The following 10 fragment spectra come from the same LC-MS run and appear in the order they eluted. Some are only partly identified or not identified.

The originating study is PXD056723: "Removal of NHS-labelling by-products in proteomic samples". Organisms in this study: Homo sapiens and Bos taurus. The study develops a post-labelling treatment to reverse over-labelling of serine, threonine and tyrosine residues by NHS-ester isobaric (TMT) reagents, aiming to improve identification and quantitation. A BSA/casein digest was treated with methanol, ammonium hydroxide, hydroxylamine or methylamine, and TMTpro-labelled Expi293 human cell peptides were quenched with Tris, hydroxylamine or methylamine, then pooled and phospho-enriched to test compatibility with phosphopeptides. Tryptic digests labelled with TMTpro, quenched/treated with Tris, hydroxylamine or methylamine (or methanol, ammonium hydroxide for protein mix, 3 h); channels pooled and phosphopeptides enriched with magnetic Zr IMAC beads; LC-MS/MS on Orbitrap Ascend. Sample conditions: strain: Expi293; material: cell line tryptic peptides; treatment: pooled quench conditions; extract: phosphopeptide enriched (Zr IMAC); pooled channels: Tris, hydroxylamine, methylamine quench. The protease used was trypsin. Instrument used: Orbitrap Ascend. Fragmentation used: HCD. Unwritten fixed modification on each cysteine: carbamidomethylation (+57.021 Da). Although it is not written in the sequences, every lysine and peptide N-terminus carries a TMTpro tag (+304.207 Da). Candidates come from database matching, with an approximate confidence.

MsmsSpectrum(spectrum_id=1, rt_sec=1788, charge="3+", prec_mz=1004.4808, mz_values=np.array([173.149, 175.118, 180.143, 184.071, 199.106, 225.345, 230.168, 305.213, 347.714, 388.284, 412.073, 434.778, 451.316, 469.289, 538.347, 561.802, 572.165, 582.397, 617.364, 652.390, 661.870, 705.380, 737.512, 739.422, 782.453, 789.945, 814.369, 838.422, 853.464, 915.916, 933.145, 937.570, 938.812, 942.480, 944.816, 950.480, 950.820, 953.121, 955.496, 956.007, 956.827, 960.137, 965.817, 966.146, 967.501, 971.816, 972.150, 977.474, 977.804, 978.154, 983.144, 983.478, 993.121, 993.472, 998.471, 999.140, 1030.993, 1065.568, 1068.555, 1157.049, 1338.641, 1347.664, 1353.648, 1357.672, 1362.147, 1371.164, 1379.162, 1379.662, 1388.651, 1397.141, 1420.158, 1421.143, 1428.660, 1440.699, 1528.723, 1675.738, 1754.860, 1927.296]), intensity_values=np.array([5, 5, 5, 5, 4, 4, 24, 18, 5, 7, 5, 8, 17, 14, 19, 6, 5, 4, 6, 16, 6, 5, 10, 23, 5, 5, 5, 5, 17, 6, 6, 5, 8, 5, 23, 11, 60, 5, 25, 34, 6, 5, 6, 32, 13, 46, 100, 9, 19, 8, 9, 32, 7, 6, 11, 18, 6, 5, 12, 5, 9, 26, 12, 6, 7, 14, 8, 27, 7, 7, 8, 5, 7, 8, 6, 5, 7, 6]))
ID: KMS(ph)GGSTM(ox)SSGGGNTNNSNSK
How sure: near certain, 98%
Could also be: -
Modifications: phosphorylation on S3 and oxidation on M8
Elemental formula: C98[13C]21H203N30[15N]6O47PS2
Calculated mass: 3010.4307 Da
Protein: LIM domain-binding protein 1 (LDB1, Q86U70)
Protein's organism: Homo sapiens
Neutral mass: 3010.421 Da
Order taken from the database: S3-S9, G11-N14
Ion assignments:
451.316	y1
538.347	y2
652.390	y3
739.422	y4
853.464	y5
967.501	y6
1068.555	y7
1353.648	y11
1440.699	y12
737.512	b1
434.778	b2++
950.480	y6-NH3
937.570	b3-H3PO4
469.289	b3-H3PO4++
1030.993	b16-H3PO4++
971.816	precursor-H3PO4+++
983.144	precursor-CH4SO+++
998.471	precursor-H2O+++
305.213	tag ion
972.150	precursor-H3PO4+++ isotope

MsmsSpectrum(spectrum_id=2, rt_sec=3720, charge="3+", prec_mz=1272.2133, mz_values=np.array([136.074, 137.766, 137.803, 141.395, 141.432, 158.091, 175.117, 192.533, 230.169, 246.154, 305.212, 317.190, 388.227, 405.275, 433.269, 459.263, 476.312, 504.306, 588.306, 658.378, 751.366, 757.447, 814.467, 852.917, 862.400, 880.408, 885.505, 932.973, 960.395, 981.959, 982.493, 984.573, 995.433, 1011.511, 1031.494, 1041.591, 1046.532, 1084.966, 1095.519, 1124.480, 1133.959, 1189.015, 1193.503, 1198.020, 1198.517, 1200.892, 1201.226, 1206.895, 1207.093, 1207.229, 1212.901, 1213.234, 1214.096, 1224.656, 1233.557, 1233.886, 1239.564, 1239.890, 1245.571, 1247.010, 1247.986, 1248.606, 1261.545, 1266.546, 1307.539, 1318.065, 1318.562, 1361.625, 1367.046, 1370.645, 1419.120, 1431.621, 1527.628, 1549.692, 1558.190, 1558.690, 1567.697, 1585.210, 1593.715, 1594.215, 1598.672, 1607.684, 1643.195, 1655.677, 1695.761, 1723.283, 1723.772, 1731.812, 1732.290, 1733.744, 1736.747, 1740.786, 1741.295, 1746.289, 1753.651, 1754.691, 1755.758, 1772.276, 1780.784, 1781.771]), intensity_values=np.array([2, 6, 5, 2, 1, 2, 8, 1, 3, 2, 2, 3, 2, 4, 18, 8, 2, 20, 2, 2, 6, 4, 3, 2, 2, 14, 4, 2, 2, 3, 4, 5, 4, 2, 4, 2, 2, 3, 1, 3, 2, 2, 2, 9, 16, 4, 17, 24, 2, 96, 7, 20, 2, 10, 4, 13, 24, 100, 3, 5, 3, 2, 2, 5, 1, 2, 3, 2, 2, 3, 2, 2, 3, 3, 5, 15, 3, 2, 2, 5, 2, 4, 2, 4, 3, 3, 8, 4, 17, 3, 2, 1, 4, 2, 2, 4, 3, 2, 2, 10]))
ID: QAPGVGAVGGGS(ph)PEREEVGAGYNS(ph)EDEYEAAAAR
How sure: near certain, 99%
Could also be: -
Modifications: phosphorylation on S12 and phosphorylation on S24
Elemental formula: C147[13C]7H239N43[15N]2O64P2
Calculated mass: 3813.6481 Da
Neutral mass: 3813.618 Da
Order taken from the database: P3-G4, G10-S12, P13-E14, G19-A20, G21-S24
Ion assignments:
175.117	y1
246.154	y2
317.190	y3
388.227	y4
459.263	y5
588.306	y6
751.366	y7
880.408	y8
995.433	y9
1124.480	y10
1753.651	y16
1133.959	y20++
1247.010	y22++
433.269	b1
504.306	b2
658.378	b4
757.447	b5
814.467	b6
885.505	b7
984.573	b8
1041.591	b9
852.917	b15++
981.959	b17++
1031.494	b18++
1095.519	b20++
158.091	y1-NH3
862.400	y8-H2O
1193.503	y11-H3PO4
1307.539	y12-H3PO4
1527.628	y14-H3PO4
1598.672	y15-H3PO4
1655.677	y16-H3PO4
1084.966	y20-H3PO4++
1198.020	y22-H3PO4++
1367.046	y26-H3PO4++
1224.656	b12-H3PO4
932.973	b17-H3PO4++
1046.532	b20-H3PO4++
1361.625	b25-H3PO4++
1419.120	b26-H3PO4++
405.275	a1
476.312	a2
1239.564	precursor-H3PO4+++
1266.546	precursor-NH3+++
136.074	immonium Y
305.212	tag ion
1198.517	y22-H3PO4++ isotope
1239.890	precursor-H3PO4+++ isotope

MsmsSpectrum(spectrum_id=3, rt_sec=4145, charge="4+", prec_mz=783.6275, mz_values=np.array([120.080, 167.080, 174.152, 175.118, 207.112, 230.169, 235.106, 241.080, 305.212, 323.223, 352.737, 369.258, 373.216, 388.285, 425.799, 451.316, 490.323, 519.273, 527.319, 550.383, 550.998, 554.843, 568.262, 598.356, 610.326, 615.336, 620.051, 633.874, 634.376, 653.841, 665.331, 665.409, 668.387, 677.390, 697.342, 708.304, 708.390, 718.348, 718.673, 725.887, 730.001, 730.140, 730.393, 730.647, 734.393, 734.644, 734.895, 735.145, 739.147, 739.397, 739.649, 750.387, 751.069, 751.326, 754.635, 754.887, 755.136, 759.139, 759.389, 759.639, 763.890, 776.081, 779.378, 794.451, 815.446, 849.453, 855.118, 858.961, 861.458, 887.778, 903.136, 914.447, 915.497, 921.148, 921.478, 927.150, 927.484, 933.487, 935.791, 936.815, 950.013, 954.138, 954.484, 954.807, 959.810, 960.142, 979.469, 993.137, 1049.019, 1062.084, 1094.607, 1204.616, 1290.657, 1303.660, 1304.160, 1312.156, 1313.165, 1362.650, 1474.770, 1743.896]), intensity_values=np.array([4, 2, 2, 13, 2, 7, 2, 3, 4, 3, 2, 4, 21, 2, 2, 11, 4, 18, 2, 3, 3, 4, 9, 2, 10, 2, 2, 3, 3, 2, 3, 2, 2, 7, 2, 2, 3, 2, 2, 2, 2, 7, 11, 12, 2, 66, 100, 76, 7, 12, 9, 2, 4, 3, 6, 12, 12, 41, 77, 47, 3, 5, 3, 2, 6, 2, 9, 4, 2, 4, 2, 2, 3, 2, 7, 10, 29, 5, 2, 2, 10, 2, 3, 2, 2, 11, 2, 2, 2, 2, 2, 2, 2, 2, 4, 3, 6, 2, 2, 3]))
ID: KLEESASFESLS(ph)PSSRPAS(ph)PTR
How sure: very likely, 95%
Could also be: -
Modifications: phosphorylation on S12 and phosphorylation on S19
Elemental formula: C116[13C]14H215N31[15N]4O49P2
Calculated mass: 3130.5234 Da
Protein: Adenomatous polyposis coli protein (APC, P25054)
Protein's organism: Homo sapiens
Neutral mass: 3130.481 Da
Order taken from the database: F8-E9, P13-R16, P17-S19, P20-T21
Ion assignments:
175.118	y1
373.216	y3
708.304	y6
568.262	y10++
369.258	b1++
425.799	b2++
490.323	b3++
554.843	b4++
598.356	b5++
633.874	b6++
677.390	b7++
815.446	b9++
858.961	b10++
915.497	b11++
610.326	y6-H3PO4
519.273	y10-H3PO4++
668.387	b7-H2O++
950.013	b12-H3PO4++
759.139	precursor-H3PO4++++
779.378	precursor-NH3++++
120.080	immonium F
305.212	tag ion
634.376	b6++ isotope
759.389	precursor-H3PO4++++ isotope
759.639	precursor-H3PO4++++ 2nd isotope

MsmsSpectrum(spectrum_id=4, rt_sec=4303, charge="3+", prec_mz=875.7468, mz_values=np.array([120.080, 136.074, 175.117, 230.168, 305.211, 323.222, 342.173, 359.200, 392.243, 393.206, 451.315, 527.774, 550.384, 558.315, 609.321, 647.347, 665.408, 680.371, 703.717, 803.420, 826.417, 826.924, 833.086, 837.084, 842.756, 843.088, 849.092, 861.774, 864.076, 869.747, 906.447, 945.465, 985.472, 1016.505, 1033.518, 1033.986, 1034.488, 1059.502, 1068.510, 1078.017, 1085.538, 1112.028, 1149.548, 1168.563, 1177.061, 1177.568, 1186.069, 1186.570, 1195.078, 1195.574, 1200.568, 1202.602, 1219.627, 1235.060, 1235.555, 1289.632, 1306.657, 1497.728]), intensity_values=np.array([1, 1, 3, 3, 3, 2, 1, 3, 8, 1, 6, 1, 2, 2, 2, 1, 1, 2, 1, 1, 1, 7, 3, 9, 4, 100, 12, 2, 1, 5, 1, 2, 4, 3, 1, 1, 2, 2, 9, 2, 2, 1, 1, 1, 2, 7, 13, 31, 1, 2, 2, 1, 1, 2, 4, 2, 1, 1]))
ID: SPS(ph)ASSLSSMSSVASSVSSRPSR
How sure: very likely, 85%
Could also be: -
Modifications: phosphorylation on S3
Elemental formula: C96[13C]7H179N30[15N]2O43PS
Calculated mass: 2624.2438 Da
Protein: CAP-Gly domain-containing linker protein 1 (CLIP1, P30622)
Protein's organism: Homo sapiens
Neutral mass: 2624.219 Da
Order taken from the database: P2-S3, A4-S5, S6-M10, S12-R20, P21-S22
Ion assignments:
175.117	y1
359.200	y3
1219.627	y12
1306.657	y13
906.447	y18++
985.472	y20++
392.243	b1
342.173	y3-NH3
945.465	y9-NH3
1016.505	y10-NH3
1202.602	y12-NH3
1289.632	y13-NH3
1068.510	y22-H3PO4++
558.315	b3-H3PO4
803.420	b6-H3PO4
843.088	precursor-H3PO4+++
869.747	precursor-H2O+++
305.211	tag ion

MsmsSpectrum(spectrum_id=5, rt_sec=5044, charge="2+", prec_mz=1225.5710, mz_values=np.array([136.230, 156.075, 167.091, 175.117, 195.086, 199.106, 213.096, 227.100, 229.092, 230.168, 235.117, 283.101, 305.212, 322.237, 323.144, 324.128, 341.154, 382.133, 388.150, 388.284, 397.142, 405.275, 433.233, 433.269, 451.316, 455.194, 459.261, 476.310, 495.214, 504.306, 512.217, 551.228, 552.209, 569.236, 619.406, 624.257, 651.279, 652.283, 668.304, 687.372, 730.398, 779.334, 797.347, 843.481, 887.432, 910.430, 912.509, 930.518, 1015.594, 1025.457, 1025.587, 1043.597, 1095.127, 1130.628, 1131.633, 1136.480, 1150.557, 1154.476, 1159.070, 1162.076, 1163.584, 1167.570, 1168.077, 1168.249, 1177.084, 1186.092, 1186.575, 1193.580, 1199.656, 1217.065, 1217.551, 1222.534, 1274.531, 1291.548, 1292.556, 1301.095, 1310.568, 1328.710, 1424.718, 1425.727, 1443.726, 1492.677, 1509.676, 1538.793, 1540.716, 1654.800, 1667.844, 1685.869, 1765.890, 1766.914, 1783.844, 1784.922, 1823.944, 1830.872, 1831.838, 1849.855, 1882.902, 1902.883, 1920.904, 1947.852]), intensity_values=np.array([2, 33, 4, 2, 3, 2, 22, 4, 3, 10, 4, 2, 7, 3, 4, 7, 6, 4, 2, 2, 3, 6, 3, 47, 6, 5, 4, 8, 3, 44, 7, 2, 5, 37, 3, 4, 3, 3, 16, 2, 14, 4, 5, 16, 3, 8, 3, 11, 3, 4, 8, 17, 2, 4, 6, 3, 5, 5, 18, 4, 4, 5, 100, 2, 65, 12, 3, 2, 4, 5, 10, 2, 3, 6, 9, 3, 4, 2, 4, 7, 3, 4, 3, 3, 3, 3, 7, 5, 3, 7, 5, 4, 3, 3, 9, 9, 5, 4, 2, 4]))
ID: QAPELSLSS(ph)QDLEVGGNQGH
How sure: near certain, 98%
Could also be: -
Modifications: phosphorylation on S9
Elemental formula: C93[13C]7H162N27[15N]2O40P
Calculated mass: 2449.1447 Da
Protein: Isoform DFF35 of DNA fragmentation factor subunit alpha (DFFA, O00273-2)
Protein's organism: Homo sapiens
Neutral mass: 2449.127 Da
Order taken from the database: P3-E4, S9-Q10
Ion assignments:
156.075	y1
213.096	y2
341.154	y3
455.194	y4
512.217	y5
569.236	y6
668.304	y7
797.347	y8
910.430	y9
1025.457	y10
433.269	b1
504.306	b2
730.398	b4
843.481	b5
930.518	b6
1043.597	b7
1130.628	b8
1540.716	b11
195.086	y2-H2O
323.144	y3-H2O
324.128	y3-NH3
552.209	y6-NH3
651.279	y7-NH3
779.334	y8-H2O
1136.480	y11-NH3
1222.534	y12-H3PO4
1509.676	y15-H3PO4
912.509	b6-H2O
1025.587	b7-H2O
1199.656	b9-H3PO4
1920.904	b15-H2O
405.275	a1
476.310	a2
1217.065	precursor-NH3++
199.106	int(PE-CO)
227.100	int(PE)
229.092	int(GGN)
305.212	tag ion
1131.633	b8 isotope

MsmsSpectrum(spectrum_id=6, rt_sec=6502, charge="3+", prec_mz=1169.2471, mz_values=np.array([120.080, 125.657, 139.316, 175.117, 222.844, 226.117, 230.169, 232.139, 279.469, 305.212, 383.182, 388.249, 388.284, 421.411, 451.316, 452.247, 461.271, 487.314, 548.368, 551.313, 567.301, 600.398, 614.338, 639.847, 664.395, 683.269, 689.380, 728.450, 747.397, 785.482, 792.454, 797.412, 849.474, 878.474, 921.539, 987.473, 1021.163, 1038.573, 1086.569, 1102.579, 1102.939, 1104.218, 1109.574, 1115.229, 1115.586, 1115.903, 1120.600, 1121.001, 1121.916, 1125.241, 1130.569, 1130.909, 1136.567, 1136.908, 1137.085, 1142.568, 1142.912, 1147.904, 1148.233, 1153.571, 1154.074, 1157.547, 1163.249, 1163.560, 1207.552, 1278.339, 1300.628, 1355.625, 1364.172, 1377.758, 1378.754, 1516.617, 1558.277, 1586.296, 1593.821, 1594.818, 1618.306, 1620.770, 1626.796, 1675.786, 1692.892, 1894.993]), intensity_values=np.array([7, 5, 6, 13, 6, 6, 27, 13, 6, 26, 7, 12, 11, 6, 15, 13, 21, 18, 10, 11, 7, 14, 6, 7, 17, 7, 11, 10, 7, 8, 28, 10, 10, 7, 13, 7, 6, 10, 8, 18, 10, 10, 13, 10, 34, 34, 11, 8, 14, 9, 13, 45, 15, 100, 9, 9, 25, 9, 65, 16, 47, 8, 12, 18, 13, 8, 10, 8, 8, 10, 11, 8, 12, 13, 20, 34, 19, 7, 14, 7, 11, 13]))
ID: M(ox)VIQGPSS(ph)PQGEAMVTDVLEDQKEGR
How sure: likely, 75%
Could also be: M(ox)VIQGPS(ph)SPQGEAMVTDVLEDQKEGR (long shot, 15%)
Protein: TP53-binding protein 1 (TP53BP1, Q12888)
Protein's organism: Homo sapiens
Neutral mass: 3504.719 Da
Ion assignments under the best match:
175.117	y1
232.139	y2
921.539	y5
461.271	y5++
639.847	y8++
1377.758	y9
689.380	y9++
1593.821	y11
797.412	y11++
1692.892	y12
1153.571	y18++
452.247	b1
551.313	b2
664.395	b3
792.454	b4
849.474	b5
487.314	b2-CH4SO
600.398	b3-CH4SO
785.482	b5-CH4SO
1102.579	b8-H3PO4
1136.567	precursor-H3PO4+++
1147.904	precursor-CH4SO+++
1163.560	precursor-NH3+++
305.212	tag ion
1378.754	y9 isotope
1594.818	y11 isotope

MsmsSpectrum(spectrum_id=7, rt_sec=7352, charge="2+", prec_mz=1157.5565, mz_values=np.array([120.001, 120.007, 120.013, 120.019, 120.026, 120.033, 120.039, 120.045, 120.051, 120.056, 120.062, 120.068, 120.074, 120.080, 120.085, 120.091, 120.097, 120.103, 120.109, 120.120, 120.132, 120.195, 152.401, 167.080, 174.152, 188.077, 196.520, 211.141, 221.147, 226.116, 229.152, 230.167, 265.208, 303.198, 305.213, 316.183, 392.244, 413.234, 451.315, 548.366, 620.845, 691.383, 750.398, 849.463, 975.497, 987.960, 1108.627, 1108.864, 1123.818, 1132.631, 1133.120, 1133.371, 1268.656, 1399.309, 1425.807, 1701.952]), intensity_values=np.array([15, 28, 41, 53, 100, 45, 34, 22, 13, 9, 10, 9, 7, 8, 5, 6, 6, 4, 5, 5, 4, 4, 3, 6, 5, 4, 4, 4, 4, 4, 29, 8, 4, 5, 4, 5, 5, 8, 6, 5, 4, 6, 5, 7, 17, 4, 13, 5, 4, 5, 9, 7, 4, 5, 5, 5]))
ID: SPSSSVGS(ph)PPVLYMQPSPL
How sure: very likely, 90%
Could also be: -
Modifications: phosphorylation on S8
Elemental formula: C94[13C]7H162N21[15N]2O34PS
Calculated mass: 2313.1288 Da
Protein: RNA polymerase I-specific transcription initiation factor RRN3 (RRN3, Q9NYV6)
Protein's organism: Homo sapiens
Neutral mass: 2313.098 Da
Order taken from the database: P2-S5, G7-Q15, P18-L19
Ion assignments:
229.152	y2
316.183	y3
413.234	y4
392.244	b1
750.398	b5
849.463	b6
211.141	y2-H2O
975.497	b8-H3PO4
1268.656	b11-H3PO4
305.213	tag ion

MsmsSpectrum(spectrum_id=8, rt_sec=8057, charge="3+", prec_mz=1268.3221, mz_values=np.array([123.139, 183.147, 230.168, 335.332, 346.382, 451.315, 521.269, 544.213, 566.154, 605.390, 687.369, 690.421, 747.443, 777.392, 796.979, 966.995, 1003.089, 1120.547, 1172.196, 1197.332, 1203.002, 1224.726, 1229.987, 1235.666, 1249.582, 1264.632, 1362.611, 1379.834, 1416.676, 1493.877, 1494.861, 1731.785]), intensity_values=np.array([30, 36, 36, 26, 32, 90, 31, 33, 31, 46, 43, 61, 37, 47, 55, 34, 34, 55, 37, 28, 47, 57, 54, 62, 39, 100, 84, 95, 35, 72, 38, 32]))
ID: SSGTAS(ph)SVAFT(ph)PLQGLEIVNPQAAEKK
How sure: long shot, 20%
Could also be: SS(ph)GTASSVAFT(ph)PLQGLEIVNPQAAEKK (long shot, 10%); S(ph)SGTASSVAFT(ph)PLQGLEIVNPQAAEKK (long shot, 10%); S(ph)SGTASS(ph)VAFTPLQGLEIVNPQAAEKK (long shot, 10%)
Neutral mass: 3801.944 Da
Ion assignments under the best match:
451.315	y1
1379.834	y7
690.421	y7++
1493.877	y8
747.443	y8++
796.979	y9++
1003.089	y13++
1172.196	y16++
777.392	b6-H3PO4
1362.611	b11-H3PO4
1235.666	precursor-H3PO4+++

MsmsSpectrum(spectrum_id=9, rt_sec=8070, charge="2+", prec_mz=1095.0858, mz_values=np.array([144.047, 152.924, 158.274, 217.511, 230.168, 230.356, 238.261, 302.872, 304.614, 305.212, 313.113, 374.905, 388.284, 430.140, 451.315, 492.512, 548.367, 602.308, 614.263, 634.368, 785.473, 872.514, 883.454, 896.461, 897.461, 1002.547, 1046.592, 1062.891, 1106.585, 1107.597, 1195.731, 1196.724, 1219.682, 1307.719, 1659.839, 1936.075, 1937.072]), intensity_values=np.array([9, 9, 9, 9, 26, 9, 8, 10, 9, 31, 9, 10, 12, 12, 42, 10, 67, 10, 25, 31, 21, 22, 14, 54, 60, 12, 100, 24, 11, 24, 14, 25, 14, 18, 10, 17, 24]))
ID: TLDFDPLLSPAS(ph)PK
How sure: near certain, 99%
Could also be: -
Modifications: phosphorylation on S12
Elemental formula: C85[13C]14H160N17[15N]4O31P
Calculated mass: 2188.1678 Da
Neutral mass: 2188.157 Da
Order taken from the database: T1-D3, F4-D5, P6-L7, P10-S12
Ion assignments:
451.315	y1
548.367	y2
883.454	y5
634.368	b3
896.461	b5
1106.585	b7
1219.682	b8
785.473	y5-H3PO4
872.514	y6-H3PO4
1195.731	y9-H3PO4
305.212	tag ion
897.461	b5 isotope

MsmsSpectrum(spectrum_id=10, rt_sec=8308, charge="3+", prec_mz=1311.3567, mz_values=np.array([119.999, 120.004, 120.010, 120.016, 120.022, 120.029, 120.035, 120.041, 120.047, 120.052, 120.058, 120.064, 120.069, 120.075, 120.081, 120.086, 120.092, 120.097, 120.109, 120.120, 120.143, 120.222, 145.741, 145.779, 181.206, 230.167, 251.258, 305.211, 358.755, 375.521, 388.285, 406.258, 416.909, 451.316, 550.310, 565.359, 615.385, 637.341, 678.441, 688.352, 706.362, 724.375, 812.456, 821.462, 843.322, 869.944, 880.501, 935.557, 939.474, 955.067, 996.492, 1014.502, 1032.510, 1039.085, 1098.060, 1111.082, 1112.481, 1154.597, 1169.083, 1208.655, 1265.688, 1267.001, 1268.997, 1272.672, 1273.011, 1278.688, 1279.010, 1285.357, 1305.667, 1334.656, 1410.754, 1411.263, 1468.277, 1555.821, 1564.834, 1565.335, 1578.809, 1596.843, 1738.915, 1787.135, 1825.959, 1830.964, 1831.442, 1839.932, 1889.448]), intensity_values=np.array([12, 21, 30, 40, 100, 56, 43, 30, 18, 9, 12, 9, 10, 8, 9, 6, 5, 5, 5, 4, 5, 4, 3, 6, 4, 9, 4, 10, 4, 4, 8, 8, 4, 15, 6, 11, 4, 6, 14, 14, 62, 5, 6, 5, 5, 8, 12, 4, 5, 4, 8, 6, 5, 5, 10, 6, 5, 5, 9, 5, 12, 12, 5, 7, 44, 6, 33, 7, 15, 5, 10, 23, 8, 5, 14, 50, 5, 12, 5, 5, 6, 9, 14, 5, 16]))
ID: TGSSS(ph)PPGGPPKPGSQLDSMLGSLQSDLNK
How sure: very likely, 90%
Could also be: -
Modifications: phosphorylation on S5
Elemental formula: C147[13C]21H279N38[15N]6O58PS
Calculated mass: 3931.0220 Da
Neutral mass: 3931.048 Da
Order taken from the database: G2-S3, P6-G9, P10-K12, P13-D18, S19-L21, G22-Q25, S26-D27
Ion assignments:
451.316	y1
565.359	y2
678.441	y3
880.501	y5
1265.688	y9
1596.843	y12
1410.754	y21++
1564.834	y25++
406.258	b1
550.310	b3
637.341	b4
1112.481	b9
869.944	b12++
1555.821	y25-H2O++
706.362	b5-H3PO4
1014.502	b9-H3PO4
1578.809	b27-H3PO4++
1278.688	precursor-H3PO4+++
1305.667	precursor-NH3+++
305.211	tag ion
1411.263	y21++ isotope
1565.335	y25++ isotope